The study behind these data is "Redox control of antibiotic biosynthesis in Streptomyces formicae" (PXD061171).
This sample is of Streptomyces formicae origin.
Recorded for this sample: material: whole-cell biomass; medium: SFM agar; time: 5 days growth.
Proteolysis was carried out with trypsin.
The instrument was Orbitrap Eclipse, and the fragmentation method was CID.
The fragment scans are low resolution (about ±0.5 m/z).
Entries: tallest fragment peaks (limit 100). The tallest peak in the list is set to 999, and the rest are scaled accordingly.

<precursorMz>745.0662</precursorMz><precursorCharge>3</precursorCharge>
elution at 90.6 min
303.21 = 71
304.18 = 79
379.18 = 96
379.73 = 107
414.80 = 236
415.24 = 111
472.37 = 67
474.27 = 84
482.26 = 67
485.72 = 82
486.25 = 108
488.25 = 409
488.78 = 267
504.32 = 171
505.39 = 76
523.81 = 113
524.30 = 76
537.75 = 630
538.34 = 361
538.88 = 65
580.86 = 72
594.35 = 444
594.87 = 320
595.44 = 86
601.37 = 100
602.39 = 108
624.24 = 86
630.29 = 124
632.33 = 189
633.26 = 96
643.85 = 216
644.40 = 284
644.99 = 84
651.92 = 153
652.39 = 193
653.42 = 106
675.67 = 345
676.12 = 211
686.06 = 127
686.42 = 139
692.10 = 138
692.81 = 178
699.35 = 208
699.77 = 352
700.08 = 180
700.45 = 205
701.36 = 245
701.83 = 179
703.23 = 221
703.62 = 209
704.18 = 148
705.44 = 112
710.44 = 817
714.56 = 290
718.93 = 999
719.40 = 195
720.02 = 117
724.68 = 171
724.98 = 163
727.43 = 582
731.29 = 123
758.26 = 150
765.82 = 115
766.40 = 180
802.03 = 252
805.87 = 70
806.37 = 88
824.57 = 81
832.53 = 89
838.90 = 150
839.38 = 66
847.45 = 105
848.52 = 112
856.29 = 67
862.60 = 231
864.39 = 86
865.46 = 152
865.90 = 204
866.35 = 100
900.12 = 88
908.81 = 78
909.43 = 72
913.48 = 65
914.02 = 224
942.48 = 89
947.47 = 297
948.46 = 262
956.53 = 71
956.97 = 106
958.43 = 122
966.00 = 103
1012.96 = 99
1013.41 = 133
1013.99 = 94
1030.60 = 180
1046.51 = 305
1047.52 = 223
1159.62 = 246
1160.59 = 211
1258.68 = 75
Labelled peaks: b7^2 = 537.75 | b8^2 = 594.35 | b6^2 = 488.25 | y9 = 1046.51 | y8 = 947.47 | y10 = 1159.62 | b10^2 = 701.36 | b5^2 = 414.80 | y9 13C = 1047.52 | y6 or y12^2 = 703.23 | b9^2 = 643.85 | y10 13C = 1160.59 | y5 = 632.33 | y4 = 504.32 | y9^2 = 523.81 | y4-H2O = 486.25 | y5 13C = 633.26 | b4^2 = 379.18 | y7 = 832.53 | y8^2 = 474.27 | y2 = 304.18 | b14^2 = 908.81 | y11 = 1258.68 | b15-H2O^2 = 956.53
Putative IDs: {"(tmtpro)-SLHDAFVIVDEAQSLER": "99%"}
Mods: a TMTpro tag on the N-terminus; Calculated mass: 2232.1711 Da; Mass error: +2.5 ppm; Cleavages seen: 11 of 16; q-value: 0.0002; Residues the ladder does not order: S1-D4, E11-A12, E16-R17